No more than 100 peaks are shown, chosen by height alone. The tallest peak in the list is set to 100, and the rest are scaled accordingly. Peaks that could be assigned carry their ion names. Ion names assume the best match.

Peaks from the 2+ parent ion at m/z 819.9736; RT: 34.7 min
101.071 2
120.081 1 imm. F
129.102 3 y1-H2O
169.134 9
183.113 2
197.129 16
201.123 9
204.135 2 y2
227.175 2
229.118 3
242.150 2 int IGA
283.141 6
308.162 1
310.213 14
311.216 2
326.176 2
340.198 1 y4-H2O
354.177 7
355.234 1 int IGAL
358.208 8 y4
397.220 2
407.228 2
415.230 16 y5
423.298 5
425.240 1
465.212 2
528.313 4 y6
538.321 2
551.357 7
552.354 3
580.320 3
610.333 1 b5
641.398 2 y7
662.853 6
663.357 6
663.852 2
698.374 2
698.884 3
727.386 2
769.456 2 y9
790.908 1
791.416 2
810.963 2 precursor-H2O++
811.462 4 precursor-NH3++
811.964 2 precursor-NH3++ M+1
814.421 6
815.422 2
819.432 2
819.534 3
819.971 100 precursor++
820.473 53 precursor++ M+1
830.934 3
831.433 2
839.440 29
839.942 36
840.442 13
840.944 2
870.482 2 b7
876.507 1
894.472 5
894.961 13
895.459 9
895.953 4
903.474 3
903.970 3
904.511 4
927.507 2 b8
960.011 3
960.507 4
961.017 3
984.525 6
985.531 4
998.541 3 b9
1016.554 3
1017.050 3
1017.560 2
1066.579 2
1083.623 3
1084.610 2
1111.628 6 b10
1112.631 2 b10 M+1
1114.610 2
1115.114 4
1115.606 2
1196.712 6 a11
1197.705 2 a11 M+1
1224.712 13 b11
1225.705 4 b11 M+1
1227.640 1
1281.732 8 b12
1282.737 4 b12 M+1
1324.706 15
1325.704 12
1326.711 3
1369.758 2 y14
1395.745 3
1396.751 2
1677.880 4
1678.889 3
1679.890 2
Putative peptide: RIPNEFIGALIGPGGK
How sure: secure
Modified residues: none
Elemental formula: C75H123N21O20
Calculated monoisotopic mass: 1637.9253 Da
Precursor mass error: +4.5 ppm
Cleavages seen: 9 of 15
From protein: Polyribonucleotide nucleotidyltransferase (pnp, F0RB86)
Protein positions: 562-577
Organism: Cellulophaga lytica
Neutral mass: 1637.933 Da

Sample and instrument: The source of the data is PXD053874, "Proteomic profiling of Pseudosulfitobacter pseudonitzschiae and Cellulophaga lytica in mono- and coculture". Species in the dataset: Cellulophaga lytica and Pseudosulfitobacter pseudonitzschiae. Conditions of this sample: material: cells from agar colonies; medium: RMAR agar (1.2% agar). Digested with trypsin. The fragmentation method was HCD, and the measurements were made on Orbitrap Exploris 480.